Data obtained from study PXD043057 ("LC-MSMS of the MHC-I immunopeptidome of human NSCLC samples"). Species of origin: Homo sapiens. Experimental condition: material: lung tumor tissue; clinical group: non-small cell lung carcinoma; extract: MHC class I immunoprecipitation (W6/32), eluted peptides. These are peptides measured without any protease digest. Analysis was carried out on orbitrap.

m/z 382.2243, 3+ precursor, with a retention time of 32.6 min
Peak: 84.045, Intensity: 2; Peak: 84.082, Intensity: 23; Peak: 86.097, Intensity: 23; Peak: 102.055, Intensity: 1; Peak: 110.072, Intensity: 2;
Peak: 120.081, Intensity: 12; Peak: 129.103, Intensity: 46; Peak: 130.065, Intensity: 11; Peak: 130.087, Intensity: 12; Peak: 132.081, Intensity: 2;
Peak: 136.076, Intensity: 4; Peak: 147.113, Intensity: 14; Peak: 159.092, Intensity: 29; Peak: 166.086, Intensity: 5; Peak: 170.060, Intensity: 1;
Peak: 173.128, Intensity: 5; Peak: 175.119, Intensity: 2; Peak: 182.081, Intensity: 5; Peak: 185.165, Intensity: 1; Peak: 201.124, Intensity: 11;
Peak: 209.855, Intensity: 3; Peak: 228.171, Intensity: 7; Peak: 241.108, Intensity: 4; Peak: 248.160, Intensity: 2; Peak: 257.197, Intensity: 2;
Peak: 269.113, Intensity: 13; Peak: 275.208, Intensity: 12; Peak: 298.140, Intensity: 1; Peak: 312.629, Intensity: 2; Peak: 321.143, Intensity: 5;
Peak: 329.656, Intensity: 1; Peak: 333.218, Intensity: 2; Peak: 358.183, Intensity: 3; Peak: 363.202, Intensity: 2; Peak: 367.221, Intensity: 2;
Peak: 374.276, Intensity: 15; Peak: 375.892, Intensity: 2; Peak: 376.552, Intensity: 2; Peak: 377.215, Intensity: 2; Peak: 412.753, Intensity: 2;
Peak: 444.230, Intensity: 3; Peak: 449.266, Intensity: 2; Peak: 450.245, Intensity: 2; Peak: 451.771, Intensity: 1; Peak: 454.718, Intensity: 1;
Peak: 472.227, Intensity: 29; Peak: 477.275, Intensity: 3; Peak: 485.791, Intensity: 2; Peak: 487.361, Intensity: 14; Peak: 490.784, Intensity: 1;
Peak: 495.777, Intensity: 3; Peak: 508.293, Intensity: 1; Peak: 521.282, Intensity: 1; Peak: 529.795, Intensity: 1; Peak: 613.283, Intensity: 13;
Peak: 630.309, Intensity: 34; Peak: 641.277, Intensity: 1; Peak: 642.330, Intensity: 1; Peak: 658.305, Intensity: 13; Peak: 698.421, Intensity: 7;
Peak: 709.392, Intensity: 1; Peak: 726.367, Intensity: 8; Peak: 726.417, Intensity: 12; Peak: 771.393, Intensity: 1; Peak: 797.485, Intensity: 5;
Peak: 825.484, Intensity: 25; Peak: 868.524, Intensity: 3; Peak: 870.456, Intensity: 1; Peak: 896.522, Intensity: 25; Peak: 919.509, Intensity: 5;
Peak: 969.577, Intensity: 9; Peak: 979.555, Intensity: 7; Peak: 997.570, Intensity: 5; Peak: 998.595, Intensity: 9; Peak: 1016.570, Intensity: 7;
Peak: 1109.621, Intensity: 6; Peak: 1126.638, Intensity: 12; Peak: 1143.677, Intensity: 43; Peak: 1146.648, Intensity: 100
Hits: {"SRNNWLVKK": "99%"}
Modifications: none
Bond coverage: 6 of 8
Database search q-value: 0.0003
Source protein: Cap-specific mRNA (nucleoside-2'-O-)-methyltransferase 2 (CMTR2, Q8IYT2)
Organism: Homo sapiens
Residues whose order the peaks leave open: S1-N3
Labelled peaks:
84.08 → imm(K-NH3)
86.10 → imm(L/I)
129.10 → y(1)-H2O
130.09 → y(1)-NH3
147.11 → y(1)
159.09 → imm(W)
257.20 → y(2)-H2O
275.21 → y(2)
321.14 → b(5)-NH3²⁺
329.66 → b(5)²⁺
358.18 → b(3)
374.28 → y(3)
376.55 → prec-NH3³⁺
444.23 → a(4)
472.23 → b(4)
487.36 → y(4)
630.31 → a(5)
641.28 → b(5)-NH3
658.31 → b(5)
771.39 → b(6)
870.46 → b(7)